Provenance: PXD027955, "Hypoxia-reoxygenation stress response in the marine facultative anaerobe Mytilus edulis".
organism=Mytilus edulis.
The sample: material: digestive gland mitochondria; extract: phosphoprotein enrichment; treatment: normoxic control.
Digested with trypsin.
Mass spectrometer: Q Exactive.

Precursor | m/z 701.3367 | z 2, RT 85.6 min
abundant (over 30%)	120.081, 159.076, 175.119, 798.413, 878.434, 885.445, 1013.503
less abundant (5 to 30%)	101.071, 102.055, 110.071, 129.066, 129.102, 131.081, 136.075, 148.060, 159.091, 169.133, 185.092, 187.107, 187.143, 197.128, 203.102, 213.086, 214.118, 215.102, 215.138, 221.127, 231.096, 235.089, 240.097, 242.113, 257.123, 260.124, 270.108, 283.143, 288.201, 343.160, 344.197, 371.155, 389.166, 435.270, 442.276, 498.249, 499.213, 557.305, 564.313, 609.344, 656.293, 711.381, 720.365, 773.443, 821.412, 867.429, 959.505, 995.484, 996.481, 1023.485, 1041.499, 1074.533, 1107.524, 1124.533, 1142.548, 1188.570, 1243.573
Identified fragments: 175.12: y1 +R, 288.20: y2 +L, 435.27: y3 +F, 564.31: y4 +E, 711.38: y5 +F, 798.41: y6 +S, 885.45: y7 +S, 1013.50: y8 +Q, 1142.55: y9 +E, 159.08: b2 +TG, 260.12: b3 +T, 389.17: b4 +E, 867.43: y7-18, 995.48: y8-18, 996.48: y8-17, 498.25: y8-18^2, 1124.53: y9-18, 242.11: b3-18, 371.16: b4-18, 499.21: b5-18, 131.08: a2, 203.10: int. TE-28, 213.09: int. TE-18, 231.10: int. TE, 101.07: immonium Q, 102.06: immonium E, 120.08: immonium F
Best hit: TGTEQSSFEFLR
P(correct): 99%
Modifications: none
Molecular formula: C61H92N16O22
Error: +1.2 ppm
Bonds covered: 10 of 11
Neutral mass: 1400.659 Da
Order not shown by the fragments: T1-G2